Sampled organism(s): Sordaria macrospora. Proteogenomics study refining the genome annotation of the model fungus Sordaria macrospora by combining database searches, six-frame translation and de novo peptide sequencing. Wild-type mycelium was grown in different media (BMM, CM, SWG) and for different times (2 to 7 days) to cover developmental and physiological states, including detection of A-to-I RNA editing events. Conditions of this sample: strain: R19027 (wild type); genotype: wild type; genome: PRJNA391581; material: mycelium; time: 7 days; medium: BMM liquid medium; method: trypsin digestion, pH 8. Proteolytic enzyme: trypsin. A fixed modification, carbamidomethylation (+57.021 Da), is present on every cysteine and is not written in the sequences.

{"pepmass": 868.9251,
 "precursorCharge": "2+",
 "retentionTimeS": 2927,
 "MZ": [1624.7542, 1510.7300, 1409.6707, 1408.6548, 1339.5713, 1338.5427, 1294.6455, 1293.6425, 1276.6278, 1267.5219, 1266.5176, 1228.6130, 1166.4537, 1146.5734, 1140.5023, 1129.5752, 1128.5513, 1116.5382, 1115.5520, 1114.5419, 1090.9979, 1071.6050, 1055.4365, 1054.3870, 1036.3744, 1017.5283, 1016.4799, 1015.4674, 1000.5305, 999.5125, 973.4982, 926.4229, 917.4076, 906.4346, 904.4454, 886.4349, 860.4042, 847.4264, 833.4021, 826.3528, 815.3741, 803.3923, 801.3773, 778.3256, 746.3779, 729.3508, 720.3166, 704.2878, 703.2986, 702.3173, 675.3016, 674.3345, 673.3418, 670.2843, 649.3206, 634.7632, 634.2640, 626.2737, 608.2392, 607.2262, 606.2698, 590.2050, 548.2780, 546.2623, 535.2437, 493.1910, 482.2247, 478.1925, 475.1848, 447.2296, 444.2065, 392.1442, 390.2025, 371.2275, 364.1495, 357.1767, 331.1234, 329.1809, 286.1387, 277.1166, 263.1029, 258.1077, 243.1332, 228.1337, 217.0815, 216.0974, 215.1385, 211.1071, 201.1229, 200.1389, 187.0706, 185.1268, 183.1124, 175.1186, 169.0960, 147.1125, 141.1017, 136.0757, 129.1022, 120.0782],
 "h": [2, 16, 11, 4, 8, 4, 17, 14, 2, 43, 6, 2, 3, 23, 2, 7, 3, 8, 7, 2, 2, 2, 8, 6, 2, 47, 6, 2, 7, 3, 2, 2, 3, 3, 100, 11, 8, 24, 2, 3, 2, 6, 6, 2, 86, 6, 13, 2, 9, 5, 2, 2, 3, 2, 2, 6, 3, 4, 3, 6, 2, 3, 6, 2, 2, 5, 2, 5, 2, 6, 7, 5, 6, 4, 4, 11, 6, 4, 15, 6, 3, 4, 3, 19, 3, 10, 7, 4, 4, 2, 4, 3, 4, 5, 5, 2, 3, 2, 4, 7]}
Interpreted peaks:
immonium F 120.0782
y1 175.1186
a2 200.1389
b2-NH3 211.1071
internal EL-CO 215.1385
internal NT 216.0974
internal TD 217.0815
b2 228.1337
internal EL 243.1332
internal DF 263.1029
internal FE 277.1166
b3 329.1809
internal NTD 331.1234
internal GTPT 357.1767
internal TDF 364.1495
internal FEL 390.2025
internal DFE 392.1442
b4 444.2065
y4 447.2296
internal NTDF 478.1925
internal TDFE 493.1910
y5 548.2780
y6 649.3206
b6-NH3 703.2986
b6 720.3166
y7-NH3 729.3508
y7 746.3779
b7 833.4021
y8 847.4264
parent-NH3²⁺ 860.4042
y9-H2O 886.4349
y9 904.4454
y10-H2O 999.5125
y10 1017.5283
y11-H2O 1128.5513
y11 1146.5734
y12 1293.6425
y12 M+1 1294.6455
y13 1408.6548
Likeliest peptide: INTDFELGTPTTGNTR, 0.99
PTMs: none
Molecular formula: C73H117N21O28
Calculated mass: 1735.8377 Da
Observed mass: 1735.836 Da
Stretches of unproven order: I1-N2, G13-T15